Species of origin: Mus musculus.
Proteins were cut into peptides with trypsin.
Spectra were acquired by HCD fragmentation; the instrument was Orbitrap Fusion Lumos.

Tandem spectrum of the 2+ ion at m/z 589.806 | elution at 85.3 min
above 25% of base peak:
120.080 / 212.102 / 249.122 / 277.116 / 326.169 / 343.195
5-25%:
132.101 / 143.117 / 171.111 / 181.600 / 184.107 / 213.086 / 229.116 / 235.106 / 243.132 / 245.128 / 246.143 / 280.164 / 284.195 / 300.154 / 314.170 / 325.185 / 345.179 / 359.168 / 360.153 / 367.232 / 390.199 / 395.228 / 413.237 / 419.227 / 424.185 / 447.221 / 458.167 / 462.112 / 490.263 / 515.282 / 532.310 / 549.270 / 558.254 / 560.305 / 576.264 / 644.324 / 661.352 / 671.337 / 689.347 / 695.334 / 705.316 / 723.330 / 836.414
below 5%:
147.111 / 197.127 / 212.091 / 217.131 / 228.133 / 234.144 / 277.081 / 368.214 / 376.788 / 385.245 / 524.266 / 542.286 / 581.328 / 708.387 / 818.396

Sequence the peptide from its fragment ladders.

The precursor has m/z 589.806 and charge 2+, which gives a neutral mass of 1177.597 Da.

Reading the y ions from the C-terminus, with water plus a proton (19.018) as the start:
y1 132.101: +113.083 = L/I
y2 246.143: +114.042 = N
y3 343.195: +97.052 = P
y4 490.263: +147.068 = F
Step from the final y ion to the whole peptide (MH+): 688.34 = a gap, not read here

For the b series, read from the N-terminus and start from a proton (1.007):
b2 277.116: +276.109 = tentatively E + F, order unknown
b3 390.199: +113.083 = L/I
b4 447.221: +57.022 = G
b5 560.305: +113.084 = L/I
b6 689.347: +129.042 = E
b7 836.414: +147.067 = F
End of the b ladder to MH+ - H2O: 324.18 = a gap, not read here

Together the steps give (276.109 Da)LGLEFPNL, with each open stretch written as its mass. I and L are not distinguished.

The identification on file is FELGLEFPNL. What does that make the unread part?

276.109 Da is FE, whose residues add up to 276.111.
The whole peptide comes to 1177.602 Da, against 1177.597 measured.

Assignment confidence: 99%
Peak annotations: 120.080 is imm F; 132.101 is y1; 143.117 is int. LG-CO; 171.111 is int. LG; 184.107 is int. PN-CO; 212.102 is int. PN; 217.131 is int. FP-CO; 228.133 is y2-H2O; 229.116 is y2-NH3; 243.132 is int. EL; 245.128 is int. FP; 246.143 is y2; 249.122 is a2; 277.116 is b2; 284.195 is int. LGL; 300.154 is int. ELG; 325.185 is y3-H2O; 326.169 is y3-NH3; 343.195 is y3; 359.168 is int. FPN; 390.199 is b3; 413.237 is int. ELGL; 419.227 is a4; 447.221 is b4; 490.263 is y4; 532.310 is a5; 560.305 is b5; 661.352 is a6; 671.337 is b6-H2O; 689.347 is b6; 818.396 is b7-H2O; 836.414 is b7